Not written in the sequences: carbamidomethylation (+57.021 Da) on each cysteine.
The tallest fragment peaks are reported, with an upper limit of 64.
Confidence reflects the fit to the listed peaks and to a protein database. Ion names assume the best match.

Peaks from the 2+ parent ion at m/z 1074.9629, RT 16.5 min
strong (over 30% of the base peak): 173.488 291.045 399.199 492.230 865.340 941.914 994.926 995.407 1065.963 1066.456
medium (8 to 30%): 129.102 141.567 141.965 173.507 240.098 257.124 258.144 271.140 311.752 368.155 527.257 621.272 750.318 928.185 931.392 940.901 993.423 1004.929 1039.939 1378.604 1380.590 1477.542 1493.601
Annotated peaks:
- 492.23: y4
- 621.27: y5 +E
- 750.32: y6 +E
- 865.34: y7 +D
- 1378.60: y11
- 271.14: b3 +AAQ
- 399.20: b4 +Q
- 527.26: b5 +Q
- 129.10: y1-H2O
- 258.14: y2-H2O
- 931.39: y15-NH3²⁺
- 994.93: y16-H2O²⁺
- 995.41: y16-NH3²⁺
- 1065.96: precursor-H2O²⁺
- 1066.46: precursor-NH3²⁺
- 257.12: int. QQ
Sequences that fit:
1) AAQQQEDQEQKDEESEEK - almost certain, 99%
Elemental formula: C84H133N25O41
Matched intensity: 53%
Backbone bonds with an ion: 8 of 17
Protein: Immunoglobulin-binding protein 1 (Igbp1, Q61249)
Position in protein: 297-314
Protein's organism: Mus musculus
Neutral mass: 2147.911 Da
Order not shown by the fragments: A1-Q3, E6-D7, Q8-K11, S15-K18

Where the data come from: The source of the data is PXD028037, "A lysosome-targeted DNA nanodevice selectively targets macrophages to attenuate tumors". organism=Mus musculus. Cells lysed in 4% sodium deoxycholate, reduced with DTT, alkylated with iodoacetamide, trypsin digested overnight, SDC removed by TFA precipitation, desalted on Oasis HLB µElution plate; LC-MS/MS on Orbitrap Fusion Lumos. Proteolysis: trypsin. Acquisition details: instrument Orbitrap Fusion Lumos, fragmentation HCD.